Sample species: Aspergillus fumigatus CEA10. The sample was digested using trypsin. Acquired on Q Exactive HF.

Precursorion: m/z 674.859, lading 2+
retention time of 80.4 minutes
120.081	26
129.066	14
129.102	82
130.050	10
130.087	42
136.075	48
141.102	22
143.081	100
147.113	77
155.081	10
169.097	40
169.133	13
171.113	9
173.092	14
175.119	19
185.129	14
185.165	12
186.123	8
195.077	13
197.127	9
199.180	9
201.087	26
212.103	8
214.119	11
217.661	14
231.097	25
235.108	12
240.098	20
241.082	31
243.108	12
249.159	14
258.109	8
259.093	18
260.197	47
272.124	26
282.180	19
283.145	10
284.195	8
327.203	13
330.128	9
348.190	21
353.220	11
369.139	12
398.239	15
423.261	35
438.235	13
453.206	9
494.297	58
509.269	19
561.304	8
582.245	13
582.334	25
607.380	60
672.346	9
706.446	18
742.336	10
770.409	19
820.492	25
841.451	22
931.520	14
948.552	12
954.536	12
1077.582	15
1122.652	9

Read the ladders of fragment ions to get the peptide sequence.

For the precursor at m/z 674.859 in charge state 2+, the neutral mass is 1347.703 Da.

Starting from water plus a proton (19.018), the y series reads from the C-terminus:
y1 147.113: +128.095 = K
y2 260.197: +113.084 = L/I
y3 423.261: +163.064 = Y
y4 494.297: +71.036 = A
y5 607.380: +113.083 = L/I
y6 706.446: +99.066 = V
y7 820.492: +114.046 = N
y8 948.552: +128.060 = Q
End of the y ladder to MH+: 400.16 = residues not identified by this step

The b ladder begins at 1.007 (a proton) and is read from the N-terminus:
b2 143.081: +142.074 = maybe A + A
b3 272.124: +129.043 = E
b? 742.336: +470.212 = residues not identified by this step

b 272.124 plus y 948.552 differs from the neutral mass plus two protons by 129.04 = E

These singly charged ions give only part of the sequence: [142.074]EEQNVLAYLK. I and L are not distinguished.

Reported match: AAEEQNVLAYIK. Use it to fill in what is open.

The gap of 142.074 is AA, calculated 142.074.
Peptide mass: 1347.703 Da (calculated).

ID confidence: near certain, 99%
Peaks accounted for: 143.081 -> b2, 129.102 -> y1-H2O, 147.113 -> y1, 607.380 -> y5, 494.297 -> y4, 136.075 -> Y immonium, 260.197 -> y2, 130.087 -> y1-NH3, 423.261 -> y3, 241.082 -> internal EE-H2O, 201.087 -> internal AE, 272.124 -> b3, 231.097 -> internal EE-CO, 820.492 -> y7, 348.190 -> internal LAY, 240.098 -> internal EQ-H2O, 259.093 -> internal EE, 706.446 -> y6, 398.239 -> internal NVLA, 185.129 -> internal LA, 173.092 -> internal AE-CO, 931.520 -> y8-NH3, 327.203 -> internal NVL, 243.108 -> internal QN, 235.108 -> internal AY, 948.552 -> y8, 214.119 -> internal NV, 742.336 -> b7, 330.128 -> internal AEE, 284.195 -> internal VLA, 186.123 -> internal NV-CO, 258.109 -> internal EQ